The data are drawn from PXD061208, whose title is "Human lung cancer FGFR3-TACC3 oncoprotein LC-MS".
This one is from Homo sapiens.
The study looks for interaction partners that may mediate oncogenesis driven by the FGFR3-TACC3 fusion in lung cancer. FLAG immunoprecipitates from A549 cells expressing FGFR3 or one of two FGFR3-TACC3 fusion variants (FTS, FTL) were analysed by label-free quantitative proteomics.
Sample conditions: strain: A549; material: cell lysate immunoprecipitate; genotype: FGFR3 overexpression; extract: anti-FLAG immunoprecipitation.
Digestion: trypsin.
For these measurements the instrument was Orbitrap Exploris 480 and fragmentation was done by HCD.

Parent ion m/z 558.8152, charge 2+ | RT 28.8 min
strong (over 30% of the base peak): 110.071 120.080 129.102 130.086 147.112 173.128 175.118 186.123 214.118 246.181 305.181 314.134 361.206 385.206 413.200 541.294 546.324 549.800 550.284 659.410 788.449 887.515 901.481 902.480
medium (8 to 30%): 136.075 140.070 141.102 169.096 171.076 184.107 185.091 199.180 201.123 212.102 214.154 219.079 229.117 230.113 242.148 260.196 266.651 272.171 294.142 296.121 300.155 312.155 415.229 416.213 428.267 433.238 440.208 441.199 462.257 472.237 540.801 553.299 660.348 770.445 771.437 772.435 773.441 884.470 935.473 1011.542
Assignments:
y1-H2O	129.10
y1-NH3	130.09
y1	147.11
b2-H2O	212.10
b2	230.11
y3	305.18
b3-NH3	312.16
y4-H2O	415.23
y4-NH3	416.21
y4	433.24
b4-H2O	440.21
b4-NH3	441.20
y5	546.32
b5-H2O	553.30
y6	659.41
y7-H2O	770.45
y7	788.45
y8	887.52
Proposed sequence: QTVELLQGTK
How sure: confident
Calculated monoisotopic mass: 1115.6186 Da
Precursor mass error: -2.5 ppm
Explained intensity: 29%
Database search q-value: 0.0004
Stretches of unproven order: Q1-T2, G8-T9